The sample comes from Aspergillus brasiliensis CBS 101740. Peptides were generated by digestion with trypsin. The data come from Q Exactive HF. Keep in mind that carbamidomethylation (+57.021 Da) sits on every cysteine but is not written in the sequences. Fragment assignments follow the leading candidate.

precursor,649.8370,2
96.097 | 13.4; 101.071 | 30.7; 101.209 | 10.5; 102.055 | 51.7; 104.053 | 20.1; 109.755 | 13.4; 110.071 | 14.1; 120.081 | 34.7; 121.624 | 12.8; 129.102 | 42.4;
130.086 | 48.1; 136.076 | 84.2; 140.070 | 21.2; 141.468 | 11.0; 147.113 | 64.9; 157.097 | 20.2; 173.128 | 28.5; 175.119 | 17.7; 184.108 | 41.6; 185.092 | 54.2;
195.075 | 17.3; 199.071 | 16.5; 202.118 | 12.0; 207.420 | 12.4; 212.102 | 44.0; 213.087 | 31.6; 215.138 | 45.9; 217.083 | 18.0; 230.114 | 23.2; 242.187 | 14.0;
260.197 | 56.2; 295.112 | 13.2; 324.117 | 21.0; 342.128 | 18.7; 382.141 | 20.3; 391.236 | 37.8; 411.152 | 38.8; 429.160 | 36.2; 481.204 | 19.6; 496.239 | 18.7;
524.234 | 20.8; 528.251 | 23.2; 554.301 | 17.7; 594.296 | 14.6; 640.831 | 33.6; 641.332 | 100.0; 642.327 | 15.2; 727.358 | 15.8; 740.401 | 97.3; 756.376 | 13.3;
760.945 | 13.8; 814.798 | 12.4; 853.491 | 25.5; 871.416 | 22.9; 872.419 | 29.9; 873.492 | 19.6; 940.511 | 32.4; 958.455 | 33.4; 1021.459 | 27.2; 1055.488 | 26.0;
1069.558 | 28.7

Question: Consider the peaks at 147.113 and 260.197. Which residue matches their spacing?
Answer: Gap of 113.084 observed, consistent with residue mass 113.084 for leucine or isoleucine (L/I).

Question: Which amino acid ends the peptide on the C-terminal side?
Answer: The residue is lysine (K).

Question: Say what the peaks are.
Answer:
147.113: y1 +K
260.197: y2 +I
391.236: y3 +M
554.301: y4 +Y
641.332: y5 +S
740.401: y6 +V
853.491: y7 +I
940.511: y8 +S
1069.558: y9 +E
230.114: b2 +QT
129.102: y1-H2O
130.086: y1-NH3
242.187: y2-H2O
212.102: b2-H2O
213.087: b2-NH3
342.128: b3-NH3
429.160: b4-NH3
727.358: b7-H2O
1021.459: b9-H2O
101.071: a1
202.118: a2
640.831: prec-H2O++
199.071: int. ES-H2O
217.083: int. ES
295.112: int. YM
382.141: int. SYM
102.055: immonium E
104.053: immonium M
136.076: immonium Y

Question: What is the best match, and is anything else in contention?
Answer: QTESIVSYMIK
Certainty: 0.99

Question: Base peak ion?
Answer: That's y5 at m/z 641.332, in other words the last 5 residues (SYMIK), charge 1+.

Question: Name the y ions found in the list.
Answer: y1, y2, y3, y4, y5, y6, y7, y8 and y9.

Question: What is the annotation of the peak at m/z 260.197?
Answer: The signal at m/z 260.197 corresponds to y2, namely the last 2 residues (IK), charge 1+.

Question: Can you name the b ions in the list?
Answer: b2.